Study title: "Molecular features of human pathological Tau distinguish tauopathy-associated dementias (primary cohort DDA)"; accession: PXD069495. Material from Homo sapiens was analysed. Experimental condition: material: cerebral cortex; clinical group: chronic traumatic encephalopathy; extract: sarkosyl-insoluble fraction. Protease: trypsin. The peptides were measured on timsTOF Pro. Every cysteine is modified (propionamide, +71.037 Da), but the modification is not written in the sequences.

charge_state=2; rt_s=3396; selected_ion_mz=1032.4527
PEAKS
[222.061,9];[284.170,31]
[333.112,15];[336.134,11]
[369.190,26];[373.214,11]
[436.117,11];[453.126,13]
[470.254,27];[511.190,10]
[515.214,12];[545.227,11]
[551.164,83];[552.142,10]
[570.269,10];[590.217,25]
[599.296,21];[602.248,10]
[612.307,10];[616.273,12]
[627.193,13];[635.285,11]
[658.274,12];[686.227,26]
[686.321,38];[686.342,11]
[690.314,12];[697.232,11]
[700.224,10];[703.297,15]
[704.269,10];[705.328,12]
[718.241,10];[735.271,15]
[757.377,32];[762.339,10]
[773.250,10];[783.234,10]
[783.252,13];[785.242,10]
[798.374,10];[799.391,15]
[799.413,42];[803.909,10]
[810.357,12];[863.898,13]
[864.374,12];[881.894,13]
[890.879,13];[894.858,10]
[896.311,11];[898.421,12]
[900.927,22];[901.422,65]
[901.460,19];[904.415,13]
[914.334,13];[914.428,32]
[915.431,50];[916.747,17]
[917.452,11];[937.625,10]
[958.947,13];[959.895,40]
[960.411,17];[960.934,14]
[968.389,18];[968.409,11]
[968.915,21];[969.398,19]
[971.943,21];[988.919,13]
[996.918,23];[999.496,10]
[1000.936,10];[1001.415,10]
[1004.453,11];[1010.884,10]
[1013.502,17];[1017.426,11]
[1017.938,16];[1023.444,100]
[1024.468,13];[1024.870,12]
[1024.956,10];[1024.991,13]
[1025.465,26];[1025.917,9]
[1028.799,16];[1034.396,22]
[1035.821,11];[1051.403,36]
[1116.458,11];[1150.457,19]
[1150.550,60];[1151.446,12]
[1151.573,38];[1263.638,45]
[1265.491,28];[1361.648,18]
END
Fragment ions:
* 284.170 = y2
* 470.254 = y3
* 599.296 = y4
* 686.321 = y5
* 799.413 = y6
* 914.428 = y7
* 1013.502 = y8
* 1150.550 = y9
* 1263.638 = y10
* 757.377 = y12^2
* 988.919 = y15^2
* 551.164 = b4
* 914.334 = b7
* 1051.403 = b8
* 1150.457 = b9
* 1265.491 = b10
* 890.879 = b14^2
* 783.252 = b6-H2O
* 896.311 = b7-H2O
* 1023.444 = parent-H2O^2
Peptide: SCCDYSLHVDISEWHK
Match probability: 99%
Modifications: only the fixed ones | Formula: C89H130N24O29S2 | Bond coverage: 11 of 15 | Source protein: Dihydropyrimidinase-related protein 2 (DPYSL2, Q16555) | Protein positions: 131-146 | Taxon: Homo sapiens | Neutral mass: 2062.891 Da